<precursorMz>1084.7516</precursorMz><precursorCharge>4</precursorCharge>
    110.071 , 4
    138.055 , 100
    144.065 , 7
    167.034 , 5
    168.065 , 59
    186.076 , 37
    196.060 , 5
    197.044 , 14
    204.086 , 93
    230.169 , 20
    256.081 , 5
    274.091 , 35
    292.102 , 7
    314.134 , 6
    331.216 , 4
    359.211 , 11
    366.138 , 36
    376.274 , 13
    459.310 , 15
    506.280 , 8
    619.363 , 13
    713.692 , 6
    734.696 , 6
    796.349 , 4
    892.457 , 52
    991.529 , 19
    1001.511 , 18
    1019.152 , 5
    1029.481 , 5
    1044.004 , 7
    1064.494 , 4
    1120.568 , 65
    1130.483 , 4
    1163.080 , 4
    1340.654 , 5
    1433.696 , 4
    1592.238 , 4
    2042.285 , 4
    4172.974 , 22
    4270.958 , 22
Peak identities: 110.071 is immonium H | 230.169 is tag ion | 314.134 is int(PTD) | 331.216 is a1 | 359.211 is b1 | 376.274 is y1 | 459.310 is y2-CH4SO | 506.280 is b2 | 619.363 is b3 | 892.457 is b6 | 991.529 is b7 | 1120.568 is b8 | 1433.696 is b11
Top hit: (tmt)-EFITGDVEPTDAESEWHS(ph)ENEEEEK(tmt)LAGDM(ox)K(tmt) as its M+1 isotope (0.40); or (tmt)-EFITGDVEPTDAES(ph)EWHSENEEEEK(tmt)LAGDM(ox)K(tmt) as its M+1 isotope (0.40); or (tmt)-EFITGDVEPTDAES(ph)EWHSEN(deam)EEEEK(tmt)LAGDM(ox)K(tmt) (0.05)
Protein match: Nucleosome assembly protein 1-like 4 (NAP1L4, Q99733); Residues: 108-138; Organism: Homo sapiens

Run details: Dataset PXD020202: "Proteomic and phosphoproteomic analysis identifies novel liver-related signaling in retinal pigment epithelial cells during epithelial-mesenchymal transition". The sample derives from Homo sapiens. Recorded for this sample: strain: hiPSC-derived retinal pigment epithelium (from IMR-90 fibroblast iPSCs); material: cells. Digest: trypsin. Run on Q Exactive. The software merged each recognised isotope cluster into one peak at charge 1.